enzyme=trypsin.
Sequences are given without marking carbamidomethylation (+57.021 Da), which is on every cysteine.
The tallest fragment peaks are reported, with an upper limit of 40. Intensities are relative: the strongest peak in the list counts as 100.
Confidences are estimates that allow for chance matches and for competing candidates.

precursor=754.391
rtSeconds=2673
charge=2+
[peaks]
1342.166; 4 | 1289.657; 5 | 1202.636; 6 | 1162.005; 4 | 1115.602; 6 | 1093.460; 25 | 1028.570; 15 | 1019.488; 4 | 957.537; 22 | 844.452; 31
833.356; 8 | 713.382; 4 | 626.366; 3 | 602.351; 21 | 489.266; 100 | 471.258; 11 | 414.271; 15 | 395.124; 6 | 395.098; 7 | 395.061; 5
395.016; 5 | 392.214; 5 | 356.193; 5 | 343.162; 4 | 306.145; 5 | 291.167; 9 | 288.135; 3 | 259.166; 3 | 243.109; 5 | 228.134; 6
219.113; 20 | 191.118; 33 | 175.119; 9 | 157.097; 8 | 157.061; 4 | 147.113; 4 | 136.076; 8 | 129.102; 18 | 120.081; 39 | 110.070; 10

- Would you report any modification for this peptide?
  No modifications to list.

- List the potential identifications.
  AFSSSALNQLPTGSK
Certainty: near certain, 99%

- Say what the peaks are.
  120.081  F immonium
129.102  y1-18
147.113  y1
191.118  a2
219.113  b2
228.134  internal LN
243.109  internal NQ
288.135  b3-18
291.167  y3
306.145  b3
343.162  internal PTGS
356.193  internal LNQ
392.214  y4
471.258  y5-18
489.266  y5
602.351  y6
713.382  y7-17
844.452  y8
957.537  y9
1028.570  y10
1115.602  y11
1202.636  y12

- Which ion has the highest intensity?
  The peak at m/z 489.266 is assigned to y5, which represents the last 5 residues (PTGSK), charge 1+.

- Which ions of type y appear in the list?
  y1, y3, y4, y5, y6, y8, y9, y10, y11 and y12.

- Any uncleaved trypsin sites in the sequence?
  Missed sites: 0.

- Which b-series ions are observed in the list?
  b2 and b3.